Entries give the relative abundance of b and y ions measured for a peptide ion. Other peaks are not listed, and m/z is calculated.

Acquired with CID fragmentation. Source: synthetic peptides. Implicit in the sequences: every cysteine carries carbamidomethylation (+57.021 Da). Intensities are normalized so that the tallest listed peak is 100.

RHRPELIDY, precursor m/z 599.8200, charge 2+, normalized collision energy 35
182.081[1] = y1
274.164[1] = b4(2+)
294.167[1] = b2
297.108[1] = y2
338.686[5] = b5(2+)
395.228[2] = b6(2+)
410.192[1] = y3
450.268[3] = b3
451.770[6] = b7(2+)
453.240[1] = y7(2+)
509.283[100] = b8(2+)
521.769[1] = y8(2+)
523.276[1] = y4
547.321[1] = b4
652.319[1] = y5
676.364[1] = b5
749.372[2] = y6
789.448[1] = b6
902.532[1] = b7
905.473[1] = y7
1017.559[1] = b8
1042.532[4] = y8

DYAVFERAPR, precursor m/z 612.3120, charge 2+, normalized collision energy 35
175.119[1] = y1
272.172[1] = y2
279.098[6] = b2
314.680[1] = y5(2+)
343.209[3] = y3
350.135[7] = b3
388.214[1] = y6(2+)
437.748[2] = y7(2+)
441.211[1] = b7(2+)
449.203[2] = b4
473.267[3] = y8(2+)
476.730[1] = b8(2+)
499.310[8] = y4
525.256[1] = b9(2+)
554.799[100] = y9(2+)
596.271[1] = b5
628.353[1] = y5
725.314[1] = b6
775.421[2] = y6
874.489[1] = y7
881.415[2] = b7
945.526[1] = y8
952.452[3] = b8
1049.505[1] = b9

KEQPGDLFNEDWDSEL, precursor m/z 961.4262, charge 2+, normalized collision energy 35
348.177[3] = y3
386.203[19] = b3
458.232[1] = b8(2+)
463.203[5] = y4
483.256[1] = b4
515.254[1] = b9(2+)
540.278[3] = b5
579.775[1] = b10(2+)
637.288[3] = b11(2+)
649.283[10] = y5
655.305[30] = b6
730.328[5] = b12(2+)
764.310[8] = y6
768.389[31] = b7
787.842[7] = b13(2+)
831.358[26] = b14(2+)
893.352[8] = y7
895.879[100] = b15(2+)
915.457[52] = b8
1007.395[23] = y8
1029.500[17] = b9
1154.464[26] = y9
1158.543[37] = b10
1267.548[18] = y10
1273.570[28] = b11
1382.575[1] = y11
1439.596[1] = y12
1459.649[28] = b12
1536.649[59] = y13
1574.676[22] = b13
1661.708[7] = b14
1664.708[7] = y14
1793.750[1] = y15